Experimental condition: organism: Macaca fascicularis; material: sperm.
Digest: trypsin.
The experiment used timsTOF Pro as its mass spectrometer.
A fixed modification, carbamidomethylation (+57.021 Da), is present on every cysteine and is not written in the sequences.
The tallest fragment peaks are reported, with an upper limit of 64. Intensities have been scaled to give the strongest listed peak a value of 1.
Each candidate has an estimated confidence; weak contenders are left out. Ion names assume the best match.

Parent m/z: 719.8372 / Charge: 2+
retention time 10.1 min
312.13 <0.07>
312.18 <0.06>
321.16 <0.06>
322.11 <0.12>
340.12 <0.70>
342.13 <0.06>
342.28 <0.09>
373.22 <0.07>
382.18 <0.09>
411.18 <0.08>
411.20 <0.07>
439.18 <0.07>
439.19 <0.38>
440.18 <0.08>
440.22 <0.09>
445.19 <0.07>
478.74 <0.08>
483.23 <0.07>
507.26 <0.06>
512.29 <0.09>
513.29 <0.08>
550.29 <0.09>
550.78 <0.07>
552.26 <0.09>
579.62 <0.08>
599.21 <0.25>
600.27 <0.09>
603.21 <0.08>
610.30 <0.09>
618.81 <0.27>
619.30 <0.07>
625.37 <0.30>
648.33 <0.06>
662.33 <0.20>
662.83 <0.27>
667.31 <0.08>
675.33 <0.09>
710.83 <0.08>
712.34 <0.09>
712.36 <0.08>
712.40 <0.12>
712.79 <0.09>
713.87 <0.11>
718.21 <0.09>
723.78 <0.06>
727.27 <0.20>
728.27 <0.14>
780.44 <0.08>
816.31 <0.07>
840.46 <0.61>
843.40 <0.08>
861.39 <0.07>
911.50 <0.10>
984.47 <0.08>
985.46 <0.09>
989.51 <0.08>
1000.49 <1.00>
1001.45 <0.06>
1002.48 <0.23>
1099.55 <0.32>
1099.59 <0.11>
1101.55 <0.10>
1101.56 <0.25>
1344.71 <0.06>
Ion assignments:
- a3, 312.13
- b3-H2O, 322.11
- b3, 340.12
- y3-NH3, 382.18
- a4, 411.20
- b4, 439.19
- y4, 512.29
- y10^2+, 550.29
- b5, 599.21
- y11-NH3^2+, 610.30
- y11^2+, 618.81
- y5, 625.37
- y12^2+, 662.33
- y12^2+ isotope, 662.83
- parent-H2O^2+, 710.83
- y6, 712.40
- b7, 727.27
- y8, 840.46
- y9, 1000.49
- y10, 1099.55
Candidates:
* DSHVCGASLLSHR [confident, 99%]
Elemental formula: C58H95N21O20S; Calculated mass: 1437.6783 Da; Precursor error: -12.8 ppm; Bonds covered: 8 of 12; Termini: one end was not made by the enzyme